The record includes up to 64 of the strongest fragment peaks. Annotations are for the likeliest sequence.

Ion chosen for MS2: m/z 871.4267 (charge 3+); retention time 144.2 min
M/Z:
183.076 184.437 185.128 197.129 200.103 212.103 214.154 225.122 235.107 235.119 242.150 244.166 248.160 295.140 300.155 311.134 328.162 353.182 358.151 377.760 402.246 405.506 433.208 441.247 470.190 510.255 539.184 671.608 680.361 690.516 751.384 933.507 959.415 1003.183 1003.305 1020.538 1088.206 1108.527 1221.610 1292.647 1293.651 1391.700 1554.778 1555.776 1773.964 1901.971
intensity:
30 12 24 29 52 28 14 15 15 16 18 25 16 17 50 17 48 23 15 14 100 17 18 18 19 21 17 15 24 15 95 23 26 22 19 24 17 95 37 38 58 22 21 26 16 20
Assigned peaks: 183.076 b2-17, 200.103 b2, 214.154 int. QL-28, 235.119 int. PH, 242.150 int. QL, 311.134 b3-17, 328.162 b3, 358.151 int. GGGW, 402.246 y4, 441.247 b4, 751.384 y7, 1108.527 y11, 1221.610 y12, 1292.647 y13, 1293.651 y13 isotope, 1554.778 y15, 1555.776 y15 isotope
Best match: AQQLQDTAAMYVALGGGWPHDGVAR (fairly confident)
Chemical formula: C114H174N34O35S; Calculated monoisotopic mass: 2611.2602 Da; Intensity explained: 54%; Taxon: Chlorobaculum tepidum; Observed mass: 2611.258 Da
Likely co-fragmented peptide: ALDMYESGPVGLFDTK/2 at m/z 871.92, with 185.128 b2, 248.160 y2, 300.155 b3, 510.255 y4, 680.361 y6, 933.507 y9, 1020.538 y10

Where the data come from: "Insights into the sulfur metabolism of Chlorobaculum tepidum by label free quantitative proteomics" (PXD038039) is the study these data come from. In terms of species, the sample is from Chlorobaculum tepidum TLS. Recorded for this sample: material: whole cell lysate; time: 40 hours post incubation. Peptides were generated by digestion with trypsin. Fragmented by HCD.